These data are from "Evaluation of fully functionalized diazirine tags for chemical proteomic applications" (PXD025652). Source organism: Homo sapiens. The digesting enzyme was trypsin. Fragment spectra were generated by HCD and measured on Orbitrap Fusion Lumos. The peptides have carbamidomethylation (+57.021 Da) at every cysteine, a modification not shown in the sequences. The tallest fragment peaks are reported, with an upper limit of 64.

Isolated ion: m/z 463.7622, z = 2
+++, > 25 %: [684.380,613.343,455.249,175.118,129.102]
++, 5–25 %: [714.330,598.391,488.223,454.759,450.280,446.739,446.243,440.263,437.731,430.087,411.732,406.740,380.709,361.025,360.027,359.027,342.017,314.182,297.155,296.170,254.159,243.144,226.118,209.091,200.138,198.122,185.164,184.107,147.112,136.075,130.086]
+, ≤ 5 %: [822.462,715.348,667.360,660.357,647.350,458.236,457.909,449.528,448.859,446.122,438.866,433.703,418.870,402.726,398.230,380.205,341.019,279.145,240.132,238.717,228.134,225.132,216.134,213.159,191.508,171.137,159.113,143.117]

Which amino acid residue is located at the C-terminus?
Arginine, i.e. R.

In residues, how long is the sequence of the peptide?
Peptide length = 7 residues.

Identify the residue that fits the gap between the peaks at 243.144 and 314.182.
Gap: 71.038 | Match: alanine (A) | Residue mass: 71.037

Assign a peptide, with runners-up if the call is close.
{"NKAYFKR": 0.95}

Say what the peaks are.
136.075 (imm(Y)), 175.118 (y1), 200.138 (int. KA), 225.132 (b2-H2O), 226.118 (b2-NH3), 243.144 (b2), 296.170 (b3-H2O), 297.155 (b3-NH3), 314.182 (b3), 398.230 (y6-NH3^2), 406.740 (y6^2), 450.280 (y3), 454.759 (precursor-H2O^2), 455.249 (precursor-NH3^2), 613.343 (y4), 667.360 (y5-NH3), 684.380 (y5)

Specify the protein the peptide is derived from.
Large ribosomal subunit protein uL18 (RPL5, P46777), residues 9 to 15.

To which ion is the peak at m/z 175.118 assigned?
The signal at m/z 175.118 corresponds to y1, namely the last residue (R), charge 1+.